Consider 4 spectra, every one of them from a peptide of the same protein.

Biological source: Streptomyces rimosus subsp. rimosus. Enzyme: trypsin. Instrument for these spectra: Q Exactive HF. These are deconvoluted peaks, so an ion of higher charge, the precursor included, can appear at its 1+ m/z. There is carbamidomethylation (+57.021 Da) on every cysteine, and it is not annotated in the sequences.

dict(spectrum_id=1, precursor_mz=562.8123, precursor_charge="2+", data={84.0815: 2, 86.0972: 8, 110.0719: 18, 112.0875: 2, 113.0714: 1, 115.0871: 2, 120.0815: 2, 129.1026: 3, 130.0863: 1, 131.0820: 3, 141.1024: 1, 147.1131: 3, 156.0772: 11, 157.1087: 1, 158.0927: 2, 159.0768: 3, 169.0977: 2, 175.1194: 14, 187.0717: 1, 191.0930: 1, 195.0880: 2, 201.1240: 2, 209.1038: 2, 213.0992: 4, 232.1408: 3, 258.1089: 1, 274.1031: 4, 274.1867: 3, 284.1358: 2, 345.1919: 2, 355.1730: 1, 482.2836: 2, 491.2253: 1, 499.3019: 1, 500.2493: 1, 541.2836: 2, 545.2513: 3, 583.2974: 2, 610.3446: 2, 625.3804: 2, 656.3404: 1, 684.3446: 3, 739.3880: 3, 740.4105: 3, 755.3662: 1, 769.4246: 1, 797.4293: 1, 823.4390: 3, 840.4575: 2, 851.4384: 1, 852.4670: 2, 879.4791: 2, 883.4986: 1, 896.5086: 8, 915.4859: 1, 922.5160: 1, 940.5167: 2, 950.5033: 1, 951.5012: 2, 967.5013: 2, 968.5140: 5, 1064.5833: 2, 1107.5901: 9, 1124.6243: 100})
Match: LDRDITHVR (0.99)
Labelled peaks: {"imm(L/I)": 86.0972, "imm(H)": 110.0719, "imm(R-NH3)": 112.0875, "y1-H2O": 157.1087, "y1-NH3": 158.0927, "y1": 175.1194, "a2": 201.1240, "y2": 274.1867, "b4": 500.2493, "y5": 625.3804, "y6": 740.4105, "a7": 823.4390, "b7": 851.4384, "y7-NH3": 879.4791, "y7": 896.5086, "a8": 922.5160, "b8": 950.5033, "b8+i": 951.5012, "p": 1124.6243}

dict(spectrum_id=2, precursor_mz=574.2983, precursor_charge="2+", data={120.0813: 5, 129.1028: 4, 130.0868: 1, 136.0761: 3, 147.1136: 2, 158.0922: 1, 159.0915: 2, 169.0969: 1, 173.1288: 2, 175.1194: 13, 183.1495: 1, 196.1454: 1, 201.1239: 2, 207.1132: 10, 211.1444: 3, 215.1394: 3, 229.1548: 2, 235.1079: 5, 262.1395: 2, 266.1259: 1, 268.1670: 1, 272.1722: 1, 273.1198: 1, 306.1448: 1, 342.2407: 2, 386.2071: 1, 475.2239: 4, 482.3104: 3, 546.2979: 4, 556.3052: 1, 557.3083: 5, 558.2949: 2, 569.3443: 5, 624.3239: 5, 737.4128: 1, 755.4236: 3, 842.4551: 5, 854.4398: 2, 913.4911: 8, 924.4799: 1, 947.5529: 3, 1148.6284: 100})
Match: SFASWSPLPR (0.99)
Labelled peaks: {"imm(F)": 120.0813, "y1-NH3": 158.0922, "imm(W)": 159.0915, "y1": 175.1194, "a2": 207.1132, "b2": 235.1079, "y2": 272.1722, "b3": 306.1448, "y4": 482.3104, "y5": 569.3443, "y6-H2O": 737.4128, "y6": 755.4236, "y7": 842.4551, "y8": 913.4911}

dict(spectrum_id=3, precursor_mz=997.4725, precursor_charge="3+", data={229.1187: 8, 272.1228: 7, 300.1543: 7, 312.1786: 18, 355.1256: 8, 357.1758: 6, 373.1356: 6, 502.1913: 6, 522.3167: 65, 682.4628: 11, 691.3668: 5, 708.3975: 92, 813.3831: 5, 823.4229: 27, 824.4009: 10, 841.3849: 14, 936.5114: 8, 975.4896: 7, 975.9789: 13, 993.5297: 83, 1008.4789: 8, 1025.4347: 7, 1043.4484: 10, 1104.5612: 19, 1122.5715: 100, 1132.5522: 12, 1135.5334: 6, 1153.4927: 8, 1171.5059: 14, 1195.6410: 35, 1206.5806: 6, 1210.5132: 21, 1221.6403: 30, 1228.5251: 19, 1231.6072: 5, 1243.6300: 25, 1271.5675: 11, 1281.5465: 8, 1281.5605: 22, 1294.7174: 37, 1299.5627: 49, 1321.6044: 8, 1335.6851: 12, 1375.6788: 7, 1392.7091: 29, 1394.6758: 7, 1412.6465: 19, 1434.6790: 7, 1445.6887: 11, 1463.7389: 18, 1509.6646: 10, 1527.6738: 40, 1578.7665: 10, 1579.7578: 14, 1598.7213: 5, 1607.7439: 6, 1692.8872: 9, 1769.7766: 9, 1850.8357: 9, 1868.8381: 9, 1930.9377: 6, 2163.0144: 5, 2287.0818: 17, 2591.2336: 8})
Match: EGADFALHSDQGALDAGNVEGLDWPIHR (0.99)
Labelled peaks: {"int LD": 229.1187, "int ALD": 300.1543, "y2": 312.1786, "b4-H2O": 355.1256, "int GALD": 357.1758, "b4": 373.1356, "b5-H2O": 502.1913, "y4": 522.3167, "y5-NH3": 691.3668, "y5": 708.3975, "y6": 823.4229, "b8": 841.3849, "y7": 936.5114, "y8": 993.5297, "b10-H2O": 1025.4347, "b10": 1043.4484, "y9-H2O": 1104.5612, "y9": 1122.5715, "y21-NH3^2": 1135.5334, "b11-H2O": 1153.4927, "b11": 1171.5059, "b12-H2O": 1210.5132, "y10": 1221.6403, "b12": 1228.5251, "a13": 1271.5675, "b13-H2O": 1281.5465, "b13": 1299.5627, "y11": 1335.6851, "y12-NH3": 1375.6788, "y12": 1392.7091, "b14": 1412.6465, "y13": 1463.7389, "b15-H2O": 1509.6646, "b15": 1527.6738, "y14": 1578.7665, "y14+i": 1579.7578, "b16": 1598.7213, "b18": 1769.7766, "b19-H2O": 1850.8357, "b19": 1868.8381, "y18-NH3": 1930.9377, "y21": 2287.0818}

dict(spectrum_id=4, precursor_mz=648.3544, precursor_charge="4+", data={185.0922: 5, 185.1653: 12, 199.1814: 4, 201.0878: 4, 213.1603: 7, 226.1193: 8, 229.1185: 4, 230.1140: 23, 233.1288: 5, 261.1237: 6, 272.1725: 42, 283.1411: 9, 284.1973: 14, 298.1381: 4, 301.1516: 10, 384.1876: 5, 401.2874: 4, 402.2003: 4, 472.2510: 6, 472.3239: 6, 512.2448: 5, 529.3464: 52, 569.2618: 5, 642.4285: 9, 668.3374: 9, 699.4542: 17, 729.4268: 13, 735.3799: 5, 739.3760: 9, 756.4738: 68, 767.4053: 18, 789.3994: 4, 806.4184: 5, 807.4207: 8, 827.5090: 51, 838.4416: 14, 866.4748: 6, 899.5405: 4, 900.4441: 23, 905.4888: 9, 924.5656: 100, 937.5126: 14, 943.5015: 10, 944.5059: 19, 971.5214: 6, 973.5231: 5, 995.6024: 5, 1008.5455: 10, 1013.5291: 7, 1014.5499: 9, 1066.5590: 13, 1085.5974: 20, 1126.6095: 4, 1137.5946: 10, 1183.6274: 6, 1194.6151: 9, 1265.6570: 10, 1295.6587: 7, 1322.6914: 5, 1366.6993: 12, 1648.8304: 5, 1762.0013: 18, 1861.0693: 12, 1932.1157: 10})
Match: SAAATGAEAVVVRDPAEAPAGGLGAILR (0.99)
Labelled peaks: {"int AE": 201.0878, "int PAG": 226.1193, "b3": 230.1140, "b4-H2O": 283.1411, "int PAE": 298.1381, "b4": 301.1516, "b5-H2O": 384.1876, "y3": 401.2874, "b5": 402.2003, "y4": 472.3239, "b7-H2O": 512.2448, "y5": 529.3464, "y6": 642.4285, "y7": 699.4542, "y8": 756.4738, "b17-H2O^2": 789.3994, "y9": 827.5090, "y10": 924.5656, "y11": 995.6024, "b18-H2O": 1648.8304, "y18": 1762.0013, "y19": 1861.0693, "y20": 1932.1157}

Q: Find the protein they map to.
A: Peptide chain release factor 1 (SRIMR7_36285, A0ABY3ZBE1).

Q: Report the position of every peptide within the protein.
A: SFASWSPLPR (99-108), EGADFALHSDQGALDAGNVEGLDWPIHR (130-157), LDRDITHVR (240-248), SAAATGAEAVVVRDPAEAPAGGLGAILR (345-372).

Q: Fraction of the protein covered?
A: They account for 75 of the protein's 380 residues (20%).